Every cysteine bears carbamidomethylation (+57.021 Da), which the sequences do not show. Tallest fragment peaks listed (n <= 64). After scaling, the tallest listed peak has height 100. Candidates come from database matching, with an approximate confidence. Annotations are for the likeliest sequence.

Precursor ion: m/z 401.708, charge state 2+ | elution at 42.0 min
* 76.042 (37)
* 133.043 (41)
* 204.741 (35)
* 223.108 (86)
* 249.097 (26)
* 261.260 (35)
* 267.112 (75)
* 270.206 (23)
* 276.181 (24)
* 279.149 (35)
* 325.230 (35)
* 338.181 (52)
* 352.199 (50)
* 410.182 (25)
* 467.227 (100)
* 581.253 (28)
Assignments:
223.108 → y2 +FG
338.181 → b3 +SLH
467.227 → b4 +E
Best candidate: SLHELFG, 0.90
Modified residues: none
Theoretical neutral mass: 801.4021 Da
Matched intensity: 34%
Bonds covered: 3 of 6
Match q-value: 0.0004
Species: Felis catus
Cleavage: one end was not made by the enzyme
Residues the ladder does not order: S1-H3, F6-G7

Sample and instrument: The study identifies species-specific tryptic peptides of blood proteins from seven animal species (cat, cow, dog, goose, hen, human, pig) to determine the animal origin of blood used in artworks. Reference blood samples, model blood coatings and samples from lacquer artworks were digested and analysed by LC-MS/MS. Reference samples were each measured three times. Sample details: extract: tryptic peptide digest. Proteolysis: trypsin. For these measurements the instrument was timsTOF HT.